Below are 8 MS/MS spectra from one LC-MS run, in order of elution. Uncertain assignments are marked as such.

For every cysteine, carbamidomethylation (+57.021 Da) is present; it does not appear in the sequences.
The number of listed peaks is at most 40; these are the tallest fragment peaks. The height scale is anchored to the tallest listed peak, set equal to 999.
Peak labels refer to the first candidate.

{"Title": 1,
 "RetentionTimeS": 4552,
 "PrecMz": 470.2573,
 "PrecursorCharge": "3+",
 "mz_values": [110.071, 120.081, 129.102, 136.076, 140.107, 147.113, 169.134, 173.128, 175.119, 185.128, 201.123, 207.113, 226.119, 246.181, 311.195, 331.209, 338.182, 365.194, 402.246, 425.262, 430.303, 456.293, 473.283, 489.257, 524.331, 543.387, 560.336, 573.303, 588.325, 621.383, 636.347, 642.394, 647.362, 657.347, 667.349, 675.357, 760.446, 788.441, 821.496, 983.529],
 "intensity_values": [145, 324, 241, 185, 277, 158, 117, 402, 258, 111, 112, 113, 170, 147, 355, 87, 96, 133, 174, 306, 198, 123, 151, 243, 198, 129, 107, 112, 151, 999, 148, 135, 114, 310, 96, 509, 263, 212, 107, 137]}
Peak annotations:
175.119  y1
331.209  y3
402.246  y4
473.283  y5
636.347  y6
983.529  y8
201.123  b2
173.128  a2
136.076  imm(Y)
Top candidate: TVPQYK[Propionyl]YAAGVR (high)
Matched intensity: 20%
Cleavages seen: 7 of 11
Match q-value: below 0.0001

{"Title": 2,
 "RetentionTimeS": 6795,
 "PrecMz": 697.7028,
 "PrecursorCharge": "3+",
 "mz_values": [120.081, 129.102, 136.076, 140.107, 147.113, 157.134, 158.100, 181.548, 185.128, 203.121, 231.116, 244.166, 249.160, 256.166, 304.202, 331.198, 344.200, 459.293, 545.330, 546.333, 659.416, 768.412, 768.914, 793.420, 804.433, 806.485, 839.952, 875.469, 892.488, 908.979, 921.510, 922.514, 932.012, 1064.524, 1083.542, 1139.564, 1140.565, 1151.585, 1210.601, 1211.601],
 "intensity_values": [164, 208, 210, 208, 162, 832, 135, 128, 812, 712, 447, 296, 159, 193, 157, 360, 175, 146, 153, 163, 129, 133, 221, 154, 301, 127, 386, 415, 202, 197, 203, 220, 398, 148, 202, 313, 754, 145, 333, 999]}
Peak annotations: -
Top candidate: unidentified

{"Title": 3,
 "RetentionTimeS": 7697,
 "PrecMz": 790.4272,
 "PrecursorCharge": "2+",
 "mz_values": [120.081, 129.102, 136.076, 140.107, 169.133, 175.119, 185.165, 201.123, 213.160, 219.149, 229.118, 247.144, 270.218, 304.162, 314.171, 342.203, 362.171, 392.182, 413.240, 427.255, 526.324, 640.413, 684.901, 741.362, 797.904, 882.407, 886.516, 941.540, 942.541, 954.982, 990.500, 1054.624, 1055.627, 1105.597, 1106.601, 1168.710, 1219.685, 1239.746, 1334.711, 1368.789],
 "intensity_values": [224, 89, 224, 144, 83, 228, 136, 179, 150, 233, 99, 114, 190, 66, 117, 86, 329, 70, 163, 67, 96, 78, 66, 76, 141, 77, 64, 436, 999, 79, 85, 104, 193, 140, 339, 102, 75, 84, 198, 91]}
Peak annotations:
175.119  y1
942.541  y8
1105.597  y9
247.144  b2
362.171  b3
219.149  a2
392.182  internal DLY
120.081  imm(F)
136.076  imm(Y)
Top candidate: FVDLYGAQK[Propionyl]IVDR (very low)

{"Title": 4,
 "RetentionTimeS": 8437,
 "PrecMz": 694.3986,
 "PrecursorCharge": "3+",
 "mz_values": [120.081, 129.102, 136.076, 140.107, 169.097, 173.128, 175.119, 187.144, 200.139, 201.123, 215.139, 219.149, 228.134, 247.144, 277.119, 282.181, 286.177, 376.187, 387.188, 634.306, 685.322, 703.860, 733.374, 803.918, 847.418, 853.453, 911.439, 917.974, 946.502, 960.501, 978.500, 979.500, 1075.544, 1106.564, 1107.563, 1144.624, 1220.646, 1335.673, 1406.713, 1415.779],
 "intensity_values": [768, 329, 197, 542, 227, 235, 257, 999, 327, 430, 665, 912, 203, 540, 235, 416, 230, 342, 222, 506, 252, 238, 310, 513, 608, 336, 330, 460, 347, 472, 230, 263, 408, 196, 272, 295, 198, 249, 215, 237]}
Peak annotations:
634.306  y5
733.374  y6
847.418  y7
960.501  y8
1144.624  y9
1415.779  y11
215.139  b2
286.177  b3
129.102  y1-H2O
387.188  y3-NH3
187.144  a2
282.181  internal IAP
Top candidate: TIAPALVSK[Propionyl]K[Propionyl]LNVTEQEK (low)

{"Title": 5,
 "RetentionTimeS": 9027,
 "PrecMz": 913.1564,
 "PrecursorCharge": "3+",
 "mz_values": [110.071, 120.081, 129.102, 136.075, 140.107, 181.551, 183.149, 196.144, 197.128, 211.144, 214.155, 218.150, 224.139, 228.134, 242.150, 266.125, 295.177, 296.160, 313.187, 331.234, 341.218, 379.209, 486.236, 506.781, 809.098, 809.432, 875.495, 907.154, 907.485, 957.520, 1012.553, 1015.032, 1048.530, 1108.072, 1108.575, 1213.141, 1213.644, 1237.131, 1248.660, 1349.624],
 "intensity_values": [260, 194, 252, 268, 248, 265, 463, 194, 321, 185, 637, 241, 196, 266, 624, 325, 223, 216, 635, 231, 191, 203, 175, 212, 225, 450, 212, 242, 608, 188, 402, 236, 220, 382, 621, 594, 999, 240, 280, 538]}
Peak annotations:
218.150  y2
331.234  y3
957.520  y16^2+
1015.032  y17^2+
1108.072  y18^2+
1213.141  y20^2+
809.098  y20^3+
1248.660  y21^2+
242.150  b2
313.187  b3
129.102  y1-H2O
224.139  b2-H2O
295.177  b3-H2O
296.160  b3-NH3
214.155  a2
907.154  prec-H2O^3+
907.485  prec-NH3^3+
183.149  internal PI-CO
211.144  internal PI
228.134  internal NI
486.236  internal WDK[Propionyl]
110.071  imm(H)
136.075  imm(Y)
809.432  y20^3+ isotope
1108.575  y18^2+ isotope
1213.644  y20^2+ isotope
Top candidate: QLAPIWDK[Propionyl]LGETYKDHENIVIAK (very low); alternatively QLAPIWDKLGETYK[Propionyl]DHENIVIAK (very low)

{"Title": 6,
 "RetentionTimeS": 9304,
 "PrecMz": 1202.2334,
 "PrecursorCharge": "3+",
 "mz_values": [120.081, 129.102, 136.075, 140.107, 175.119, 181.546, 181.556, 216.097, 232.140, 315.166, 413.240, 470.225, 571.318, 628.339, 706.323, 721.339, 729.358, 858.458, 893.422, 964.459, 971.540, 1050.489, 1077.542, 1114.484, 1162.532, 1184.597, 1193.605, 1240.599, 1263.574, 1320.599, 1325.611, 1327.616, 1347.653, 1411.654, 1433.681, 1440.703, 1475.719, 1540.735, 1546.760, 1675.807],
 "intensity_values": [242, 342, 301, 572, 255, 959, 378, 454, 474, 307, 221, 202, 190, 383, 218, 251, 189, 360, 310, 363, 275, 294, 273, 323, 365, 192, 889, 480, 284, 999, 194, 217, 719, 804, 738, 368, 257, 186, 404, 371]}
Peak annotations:
175.119  y1
1114.484  y9
1411.654  y12
706.323  y12^2+
893.422  y15^2+
628.339  b6
1050.489  y9-CH4SO
1347.653  y12-CH4SO
1475.719  y13-CH4SO
120.081  imm(F)
136.075  imm(Y)
Top candidate: EGAKLECGGGPWGNK[Propionyl]GYFVQPTVFSNVTDEM[Oxidation]R isolated at M+2 (low)

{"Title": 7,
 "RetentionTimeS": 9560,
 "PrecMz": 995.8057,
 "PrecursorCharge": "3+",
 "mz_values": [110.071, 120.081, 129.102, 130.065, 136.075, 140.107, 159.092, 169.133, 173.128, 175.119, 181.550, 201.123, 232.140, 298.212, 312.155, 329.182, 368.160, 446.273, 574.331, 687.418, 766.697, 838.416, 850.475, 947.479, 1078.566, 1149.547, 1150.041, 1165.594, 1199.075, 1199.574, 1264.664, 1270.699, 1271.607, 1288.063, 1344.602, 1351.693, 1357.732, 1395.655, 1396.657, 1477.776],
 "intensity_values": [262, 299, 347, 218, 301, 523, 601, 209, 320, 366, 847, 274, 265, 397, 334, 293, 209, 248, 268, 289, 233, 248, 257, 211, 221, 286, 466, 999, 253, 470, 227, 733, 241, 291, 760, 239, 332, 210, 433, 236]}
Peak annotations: -
Top candidate: unassigned

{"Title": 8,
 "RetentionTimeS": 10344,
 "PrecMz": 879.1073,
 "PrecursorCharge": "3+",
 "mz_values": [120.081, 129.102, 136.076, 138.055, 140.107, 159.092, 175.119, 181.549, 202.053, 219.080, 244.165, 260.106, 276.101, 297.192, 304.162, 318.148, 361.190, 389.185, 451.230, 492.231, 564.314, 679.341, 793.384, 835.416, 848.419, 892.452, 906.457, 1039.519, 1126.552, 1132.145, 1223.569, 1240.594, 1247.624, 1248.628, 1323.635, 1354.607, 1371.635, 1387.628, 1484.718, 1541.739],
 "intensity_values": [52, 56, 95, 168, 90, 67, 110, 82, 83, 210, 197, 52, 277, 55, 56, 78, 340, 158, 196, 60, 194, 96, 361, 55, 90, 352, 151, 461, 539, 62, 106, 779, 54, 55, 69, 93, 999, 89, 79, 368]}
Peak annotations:
244.165  y2
835.416  y7
906.457  y8
1247.624  y11
389.185  b4
129.102  y1-H2O
1484.718  b14-H2O
120.081  imm(F)
136.076  imm(Y)
1248.628  y11 isotope
Top candidate: AYGPGLEK[Propionyl]SGCIVNNLAEFTVDPK (very low)

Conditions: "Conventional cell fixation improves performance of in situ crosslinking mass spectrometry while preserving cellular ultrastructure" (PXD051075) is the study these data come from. Organisms in this study: Escherichia coli and Homo sapiens. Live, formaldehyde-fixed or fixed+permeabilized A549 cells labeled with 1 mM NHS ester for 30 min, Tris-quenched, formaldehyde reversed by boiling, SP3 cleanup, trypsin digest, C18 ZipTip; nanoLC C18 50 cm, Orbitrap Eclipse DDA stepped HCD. The sample: strain: A549; material: cells; treatment: no fixation; dose: 1 mM labeling reagent; time: 30 min labeling; medium: Ham's F-12K with 10% FBS. enzyme=trypsin. The instrument in this experiment was Orbitrap Eclipse; ions were fragmented by HCD.